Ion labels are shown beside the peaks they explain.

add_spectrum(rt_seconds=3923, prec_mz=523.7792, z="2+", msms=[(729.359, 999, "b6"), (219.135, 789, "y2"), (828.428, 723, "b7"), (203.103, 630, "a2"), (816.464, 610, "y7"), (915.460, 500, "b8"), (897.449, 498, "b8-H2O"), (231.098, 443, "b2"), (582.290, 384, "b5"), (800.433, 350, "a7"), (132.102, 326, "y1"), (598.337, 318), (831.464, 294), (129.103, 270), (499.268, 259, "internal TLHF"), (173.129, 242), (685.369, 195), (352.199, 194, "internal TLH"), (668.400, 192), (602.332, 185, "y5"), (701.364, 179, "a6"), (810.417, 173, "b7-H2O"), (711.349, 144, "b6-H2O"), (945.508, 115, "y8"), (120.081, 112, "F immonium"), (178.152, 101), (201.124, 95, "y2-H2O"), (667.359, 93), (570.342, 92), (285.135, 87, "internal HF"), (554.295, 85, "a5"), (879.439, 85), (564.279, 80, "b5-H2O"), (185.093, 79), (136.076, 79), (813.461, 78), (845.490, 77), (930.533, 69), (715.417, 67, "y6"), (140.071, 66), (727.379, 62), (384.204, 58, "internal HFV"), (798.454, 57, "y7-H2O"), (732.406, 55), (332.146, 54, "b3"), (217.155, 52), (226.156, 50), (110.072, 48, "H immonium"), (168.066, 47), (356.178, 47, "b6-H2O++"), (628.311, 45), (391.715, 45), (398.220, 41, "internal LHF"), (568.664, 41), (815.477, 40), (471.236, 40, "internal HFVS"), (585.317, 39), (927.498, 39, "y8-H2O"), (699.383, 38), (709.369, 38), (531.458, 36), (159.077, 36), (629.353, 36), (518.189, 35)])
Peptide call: TETLHFVSI [firm, 99%]
Modifications: none
Elemental formula: C48H75N11O15
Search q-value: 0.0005
Protein match: Paired amphipathic helix protein Sin3a (SIN3A, Q96ST3)
Position in protein: 1251-1259
Protein's organism: Homo sapiens
Observed mass: 1045.544 Da
Residues whose order the peaks leave open: none

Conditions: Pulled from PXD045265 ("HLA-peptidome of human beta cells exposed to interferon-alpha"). organism=Homo sapiens. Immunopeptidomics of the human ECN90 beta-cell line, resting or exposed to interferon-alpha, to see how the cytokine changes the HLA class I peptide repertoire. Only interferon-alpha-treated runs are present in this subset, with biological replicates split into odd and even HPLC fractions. HLA-I immunoprecipitation with W6/32 antibody, peptides eluted in 10% acetic acid, fractionated by RP-HPLC (odd/even pools), analysed on Ultimate 3000 RSLCnano with Fusion Lumos, C18 column, DDA, label-free. Conditions of this sample: strain: ECN90 beta-cell line; material: pancreatic beta cells; treatment: interferon-alpha; fraction: odd HPLC fractions pool. No protease digestion was performed before the peptides were measured.